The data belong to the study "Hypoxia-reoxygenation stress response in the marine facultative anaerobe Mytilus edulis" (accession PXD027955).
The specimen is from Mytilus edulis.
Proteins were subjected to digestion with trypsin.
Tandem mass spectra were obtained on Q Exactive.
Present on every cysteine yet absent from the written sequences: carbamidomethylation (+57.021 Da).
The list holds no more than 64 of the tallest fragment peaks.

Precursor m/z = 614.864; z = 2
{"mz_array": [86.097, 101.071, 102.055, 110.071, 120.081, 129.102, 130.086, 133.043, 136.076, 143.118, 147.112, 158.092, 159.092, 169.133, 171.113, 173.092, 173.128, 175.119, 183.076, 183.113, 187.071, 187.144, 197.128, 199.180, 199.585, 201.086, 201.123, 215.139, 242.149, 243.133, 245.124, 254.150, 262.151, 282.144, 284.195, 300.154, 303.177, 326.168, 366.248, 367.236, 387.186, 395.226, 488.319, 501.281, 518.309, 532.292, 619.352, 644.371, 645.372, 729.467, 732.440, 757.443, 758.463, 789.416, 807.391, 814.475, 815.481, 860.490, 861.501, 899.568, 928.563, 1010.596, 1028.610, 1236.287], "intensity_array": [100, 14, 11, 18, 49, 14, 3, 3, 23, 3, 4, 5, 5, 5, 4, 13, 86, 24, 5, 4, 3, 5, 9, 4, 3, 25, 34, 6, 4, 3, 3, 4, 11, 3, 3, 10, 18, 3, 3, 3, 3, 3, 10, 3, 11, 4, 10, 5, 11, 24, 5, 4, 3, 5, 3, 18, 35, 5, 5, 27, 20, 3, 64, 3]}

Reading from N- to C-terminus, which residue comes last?
Arginine, R.

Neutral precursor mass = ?
Taking the proton mass 1.00728 off the m/z and then multiplying by 2 gives 1227.713 Da.

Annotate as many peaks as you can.
86.097 → immonium L/I
101.071 → immonium Q
102.055 → immonium E
143.118 → GL-CO internal
158.092 → y1-NH3
171.113 → GL internal
173.128 → a2
175.119 → y1
183.113 → b2-H2O
187.071 → EG internal
201.123 → b2
242.149 → LQ internal
245.124 → y2-NH3
262.151 → y2
282.144 → EGL-H2O internal
284.195 → GLL internal
300.154 → EGL internal
387.186 → b4
488.319 → y4
729.467 → y6
899.568 → y8
1010.596 → y9-H2O
1028.610 → y9

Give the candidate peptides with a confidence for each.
{"TVEGLLQLISR": 0.99}